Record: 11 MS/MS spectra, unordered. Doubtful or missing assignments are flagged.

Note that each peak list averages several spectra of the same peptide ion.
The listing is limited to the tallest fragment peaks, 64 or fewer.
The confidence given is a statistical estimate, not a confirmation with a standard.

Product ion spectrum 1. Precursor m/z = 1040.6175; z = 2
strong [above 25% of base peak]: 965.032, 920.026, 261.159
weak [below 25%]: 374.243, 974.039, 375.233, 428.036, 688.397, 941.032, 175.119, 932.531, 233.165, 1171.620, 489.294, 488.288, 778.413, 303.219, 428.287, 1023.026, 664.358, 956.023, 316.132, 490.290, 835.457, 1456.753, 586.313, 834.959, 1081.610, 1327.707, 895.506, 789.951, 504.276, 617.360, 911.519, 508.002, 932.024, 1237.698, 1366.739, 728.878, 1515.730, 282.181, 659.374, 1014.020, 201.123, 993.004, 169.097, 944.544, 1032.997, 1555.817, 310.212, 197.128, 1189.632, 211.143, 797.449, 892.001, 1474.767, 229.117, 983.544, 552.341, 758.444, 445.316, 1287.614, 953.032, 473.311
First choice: IKFLLVEGVHQKALESLR (very high, 99%)
Modifications: none; Share of listed intensity explained: 26%; Organism: Escherichia coli
Peak assignments: 175.119 y1; 374.243 int FLL; 375.233 y3; 473.311 int FLLV; 504.276 y4; 617.360 y5; 688.397 y6; 789.951 y14++; 911.519 y16-NH3++; 920.026 y16++; 944.544 y8; 1081.610 y9; 1237.698 y11; 1366.739 y12

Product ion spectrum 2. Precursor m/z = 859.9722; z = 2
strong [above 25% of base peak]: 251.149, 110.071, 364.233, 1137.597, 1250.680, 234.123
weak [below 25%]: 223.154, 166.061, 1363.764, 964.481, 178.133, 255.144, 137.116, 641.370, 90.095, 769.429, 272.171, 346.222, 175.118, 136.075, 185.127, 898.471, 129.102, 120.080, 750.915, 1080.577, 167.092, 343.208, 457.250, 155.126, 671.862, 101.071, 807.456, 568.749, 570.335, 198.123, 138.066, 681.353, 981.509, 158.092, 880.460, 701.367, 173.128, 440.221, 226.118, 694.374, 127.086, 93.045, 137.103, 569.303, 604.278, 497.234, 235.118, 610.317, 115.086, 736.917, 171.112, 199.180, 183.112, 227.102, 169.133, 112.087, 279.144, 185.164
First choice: LHILGVM(cam)EQAINAPR (very high, 99%)
Modifications: carbamidomethylation on M7; Share of listed intensity explained: 53%; Organism: Escherichia coli
Peak assignments: 101.071 immonium Q; 110.071 immonium H; 112.087 immonium R-NH3; 158.092 y1-NH3; 171.112 int LG; 175.118 y1; 185.127 int AI; 223.154 a2; 251.149 b2; 255.144 y2-NH3; 272.171 y2; 343.208 y3; 346.222 b3-H2O; 364.233 b3; 440.221 y4-NH3; 457.250 y4; 570.335 y5; 641.370 y6; 769.429 y7; 880.460 y8-H2O; 898.471 y8

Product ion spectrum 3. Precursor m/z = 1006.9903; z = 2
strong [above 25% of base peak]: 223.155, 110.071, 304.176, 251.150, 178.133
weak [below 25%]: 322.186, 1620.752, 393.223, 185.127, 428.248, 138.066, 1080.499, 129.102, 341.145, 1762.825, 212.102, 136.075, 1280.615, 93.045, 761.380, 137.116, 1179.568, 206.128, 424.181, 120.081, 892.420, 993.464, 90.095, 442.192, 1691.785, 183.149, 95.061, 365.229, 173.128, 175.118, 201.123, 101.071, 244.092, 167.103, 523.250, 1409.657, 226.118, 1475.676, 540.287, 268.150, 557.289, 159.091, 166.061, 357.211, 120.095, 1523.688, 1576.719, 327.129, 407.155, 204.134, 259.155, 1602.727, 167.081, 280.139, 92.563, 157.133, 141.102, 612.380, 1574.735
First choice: HIAAPNETVSTMGFEAATR(+10) (very high, 99%)
Modifications: a heavy SILAC label on R19; Share of listed intensity explained: 78%; Organism: Escherichia coli
Peak assignments: 110.071 immonium H; 120.081 immonium F; 173.128 int TV-CO; 185.127 y1; 201.123 int TV; 212.102 int PN; 223.155 a2; 244.092 int NE; 251.150 b2; 304.176 b3-H2O; 322.186 b3; 341.145 int PNE; 357.211 y3; 365.229 a4; 393.223 b4; 428.248 y4; 442.192 int PNET; 557.289 y5; 761.380 y7; 892.420 y8; 993.464 y9; 1080.499 y10; 1179.568 y11; 1280.615 y12; 1409.657 y13; 1523.688 y14; 1602.727 y15-H2O; 1620.752 y15; 1691.785 y16; 1762.825 y17

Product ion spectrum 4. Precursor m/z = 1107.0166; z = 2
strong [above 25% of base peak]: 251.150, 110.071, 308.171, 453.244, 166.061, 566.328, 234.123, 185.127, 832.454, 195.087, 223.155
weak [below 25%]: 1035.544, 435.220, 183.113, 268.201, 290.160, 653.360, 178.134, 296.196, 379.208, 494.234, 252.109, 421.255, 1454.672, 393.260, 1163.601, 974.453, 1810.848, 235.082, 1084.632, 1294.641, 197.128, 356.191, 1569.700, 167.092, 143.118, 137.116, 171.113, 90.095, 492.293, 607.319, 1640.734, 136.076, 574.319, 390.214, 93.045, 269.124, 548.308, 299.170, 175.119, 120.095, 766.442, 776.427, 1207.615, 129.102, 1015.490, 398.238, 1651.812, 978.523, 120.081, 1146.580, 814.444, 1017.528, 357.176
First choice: IHGLADC(cam)M(cam)QGEMISLPGNR(cam) (moderate, 65%); else IHGLADC(cam)MQGEM(cam)ISLPGNR(cam) (very low, 25%)
Positional isomers that this scan does not fully resolve.
Organism: Escherichia coli
Peak assignments (top candidate): 110.071 immonium H; 223.155 a2; 251.150 b2; 269.124 int PGN; 290.160 b3-H2O; 308.171 b3; 357.176 int GLAD; 379.208 int HGLA; 393.260 a4; 421.255 b4; 492.293 b5; 607.319 b6

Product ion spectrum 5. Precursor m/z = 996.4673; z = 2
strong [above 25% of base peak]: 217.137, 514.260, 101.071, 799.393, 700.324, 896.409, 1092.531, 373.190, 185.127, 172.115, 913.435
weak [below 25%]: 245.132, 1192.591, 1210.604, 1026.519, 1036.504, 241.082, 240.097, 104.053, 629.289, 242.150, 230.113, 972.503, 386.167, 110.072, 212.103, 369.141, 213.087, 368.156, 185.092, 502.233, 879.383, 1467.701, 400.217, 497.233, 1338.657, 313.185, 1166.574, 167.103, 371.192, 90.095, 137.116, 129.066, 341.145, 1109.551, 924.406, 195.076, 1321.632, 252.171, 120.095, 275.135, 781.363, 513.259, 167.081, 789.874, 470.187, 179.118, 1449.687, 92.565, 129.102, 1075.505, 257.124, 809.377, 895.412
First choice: MIQEQTM(cam)LNVADNSGAR(cam) (low, 60%)
Peak assignments: 101.071 immonium Q; 104.053 immonium M; 217.137 a2; 245.132 b2; 373.190 b3; 502.233 b4

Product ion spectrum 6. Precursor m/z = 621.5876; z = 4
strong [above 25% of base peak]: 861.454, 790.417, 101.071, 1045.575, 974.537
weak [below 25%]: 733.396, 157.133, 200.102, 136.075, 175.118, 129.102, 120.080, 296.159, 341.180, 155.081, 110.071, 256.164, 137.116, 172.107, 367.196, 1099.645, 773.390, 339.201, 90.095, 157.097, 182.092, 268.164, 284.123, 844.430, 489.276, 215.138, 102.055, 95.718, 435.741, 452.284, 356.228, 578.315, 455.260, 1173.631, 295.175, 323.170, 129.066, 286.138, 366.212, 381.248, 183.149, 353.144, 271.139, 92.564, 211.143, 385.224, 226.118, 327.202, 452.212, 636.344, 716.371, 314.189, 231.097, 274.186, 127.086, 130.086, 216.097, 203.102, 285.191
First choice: FFPAEANGGVK(+8)ALQAIAGPFSQVR (high, 90%)
Modifications: a heavy SILAC label on K11; Share of listed intensity explained: 71%; Organism: Escherichia coli
Peak assignments: 101.071 immonium Q; 102.055 immonium E; 120.080 immonium F; 127.086 int GP-CO; 129.066 int AG; 129.102 int GV-CO; 155.081 int GP; 157.097 int GV; 172.107 int QA-CO; 175.118 y1; 200.102 int QA; 216.097 int SQ; 226.118 int AGP; 256.164 int AIA; 274.186 y2; 339.201 int IAGP; 489.276 y4; 578.315 y11-H2O++; 636.344 y5; 716.371 y6-NH3; 733.396 y6; 773.390 y7-NH3; 790.417 y7; 844.430 y8-NH3; 861.454 y8; 974.537 y9; 1045.575 y10; 1173.631 y11

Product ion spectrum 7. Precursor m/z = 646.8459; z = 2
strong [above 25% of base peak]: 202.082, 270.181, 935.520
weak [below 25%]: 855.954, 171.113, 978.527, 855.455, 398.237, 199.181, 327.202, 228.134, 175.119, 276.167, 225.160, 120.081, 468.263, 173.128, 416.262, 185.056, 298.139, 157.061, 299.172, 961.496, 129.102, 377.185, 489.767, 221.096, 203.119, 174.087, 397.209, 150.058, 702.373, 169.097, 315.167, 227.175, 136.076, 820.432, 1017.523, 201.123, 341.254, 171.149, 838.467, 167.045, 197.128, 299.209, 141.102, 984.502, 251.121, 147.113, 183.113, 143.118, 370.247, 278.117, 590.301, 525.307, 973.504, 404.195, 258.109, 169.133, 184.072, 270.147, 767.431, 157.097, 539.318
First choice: SNIPAELK(carb)YSK (high, 90%)
Modifications: carbamylation on K8; Share of listed intensity explained: 30%
Peak assignments: 129.102 y1-H2O; 136.076 immonium Y; 147.113 y1; 174.087 a2; 184.072 b2-H2O; 185.056 b2-NH3; 202.082 b2; 298.139 b3-NH3; 315.167 b3; 397.209 y3; 489.767 y8++; 961.496 y8-NH3; 978.527 y8

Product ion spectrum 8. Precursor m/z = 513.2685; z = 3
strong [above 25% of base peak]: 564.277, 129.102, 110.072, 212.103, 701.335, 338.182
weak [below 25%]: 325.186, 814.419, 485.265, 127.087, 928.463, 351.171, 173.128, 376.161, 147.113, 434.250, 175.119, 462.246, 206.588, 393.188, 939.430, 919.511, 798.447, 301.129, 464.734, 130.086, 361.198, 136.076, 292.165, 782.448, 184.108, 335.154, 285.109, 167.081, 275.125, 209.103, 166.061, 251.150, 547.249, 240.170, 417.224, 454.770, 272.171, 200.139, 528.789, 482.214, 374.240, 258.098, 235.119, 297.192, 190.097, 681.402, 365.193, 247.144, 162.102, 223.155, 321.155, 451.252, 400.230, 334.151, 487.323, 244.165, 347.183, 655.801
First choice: (prop)-VYYHHTGHIGGIK (very high, 99%)
Modifications: propionylation on the N-terminus; Share of listed intensity explained: 25%; Organism: Escherichia coli
Peak assignments: 110.072 immonium H; 129.102 y1-H2O; 130.086 y1-NH3; 136.076 immonium Y; 147.113 y1; 244.165 y5++; 374.240 y4; 451.252 y9-H2O++; 487.323 y5; 528.789 y10++; 681.402 y7; 782.448 y8; 919.511 y9

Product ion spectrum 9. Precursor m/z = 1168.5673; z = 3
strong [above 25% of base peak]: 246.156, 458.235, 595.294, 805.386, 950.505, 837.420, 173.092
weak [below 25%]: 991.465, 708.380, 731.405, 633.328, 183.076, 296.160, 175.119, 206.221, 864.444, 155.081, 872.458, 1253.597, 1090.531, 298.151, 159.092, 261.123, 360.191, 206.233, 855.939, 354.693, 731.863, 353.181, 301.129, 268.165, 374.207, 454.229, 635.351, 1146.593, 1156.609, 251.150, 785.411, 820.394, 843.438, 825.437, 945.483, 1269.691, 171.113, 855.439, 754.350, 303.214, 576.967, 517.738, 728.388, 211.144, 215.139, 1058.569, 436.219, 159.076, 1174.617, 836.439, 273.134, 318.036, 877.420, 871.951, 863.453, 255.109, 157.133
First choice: T(ph)AEEAIFAAH(ph)LAREALGTNWLKLEIHPDAR (moderate, 70%); else TAEEAIFAAH(ph)LAREALGT(ph)NWLKLEIHPDAR (very low, 20%)
Positional isomers that this scan does not fully resolve.
Organism: Escherichia coli
Peak assignments (top candidate): 155.081 b2-H3PO4; 159.076 int GT; 159.092 immonium W; 171.113 int LG; 175.119 y1; 246.156 y2; 251.150 int IH; 273.134 int NW-CO; 298.151 y5++; 301.129 int NW; 354.693 y6++; 458.235 y4; 595.294 y5; 708.380 y6; 820.394 y7-NH3; 825.437 y14++; 837.420 y7; 950.505 y8

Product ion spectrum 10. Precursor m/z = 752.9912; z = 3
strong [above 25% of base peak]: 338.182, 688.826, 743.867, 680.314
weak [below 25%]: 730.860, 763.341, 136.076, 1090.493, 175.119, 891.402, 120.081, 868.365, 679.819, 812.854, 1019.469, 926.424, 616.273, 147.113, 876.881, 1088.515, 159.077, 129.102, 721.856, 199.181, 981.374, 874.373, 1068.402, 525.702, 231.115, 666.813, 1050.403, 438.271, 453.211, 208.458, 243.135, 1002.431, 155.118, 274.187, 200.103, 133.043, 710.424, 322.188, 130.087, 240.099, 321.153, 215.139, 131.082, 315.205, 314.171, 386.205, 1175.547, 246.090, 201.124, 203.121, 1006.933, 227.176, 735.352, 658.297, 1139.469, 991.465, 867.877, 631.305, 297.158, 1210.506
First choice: TGSC(cam)VQGGPDSVAQQFYDYR + a sodium ion in place of a proton (+21.982 Da) (site open) (very high, 99%)
Peak assignments: 120.081 immonium F; 131.082 a2; 133.043 immonium C(cam); 136.076 immonium Y; 159.077 b2; 175.119 y1; 200.103 int AQ; 321.153 y2-NH3; 338.182 y2; 386.205 int SVAQ; 453.211 y3; 616.273 y4; 763.341 y5; 812.854 y14++; 867.877 y15-H2O++; 868.365 y15-NH3++; 874.373 y6-NH3; 876.881 y15++; 891.402 y6; 926.424 y16++; 981.374 b10; 1002.431 y7-NH3; 1019.469 y7; 1050.403 b11-H2O; 1068.402 b11; 1090.493 y8

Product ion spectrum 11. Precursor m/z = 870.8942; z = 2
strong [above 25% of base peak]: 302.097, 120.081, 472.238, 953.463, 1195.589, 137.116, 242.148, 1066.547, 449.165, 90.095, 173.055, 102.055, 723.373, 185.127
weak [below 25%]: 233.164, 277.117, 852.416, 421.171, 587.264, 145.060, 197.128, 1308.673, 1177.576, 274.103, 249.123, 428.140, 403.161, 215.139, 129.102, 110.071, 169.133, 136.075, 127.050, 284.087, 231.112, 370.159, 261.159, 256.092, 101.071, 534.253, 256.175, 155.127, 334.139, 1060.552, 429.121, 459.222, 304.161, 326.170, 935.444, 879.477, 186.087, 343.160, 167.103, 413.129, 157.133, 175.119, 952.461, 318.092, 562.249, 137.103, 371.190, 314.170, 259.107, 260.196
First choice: N(deam)GEFIEITEK(deam)DTEGR(cit) (high, 90%)
Modifications: deamidation on N1, deamidation on K10 and citrullination on R15; Share of listed intensity explained: 30%; Organism: Escherichia coli
Peak assignments: 102.055 immonium E; 120.081 immonium F; 145.060 a2; 173.055 b2; 274.103 a3; 284.087 b3-H2O; 302.097 b3; 334.139 int GEF; 421.171 a4; 449.165 b4; 534.253 a5; 562.249 b5

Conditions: Biological source: Escherichia coli. For these spectra the fragmentation method was HCD.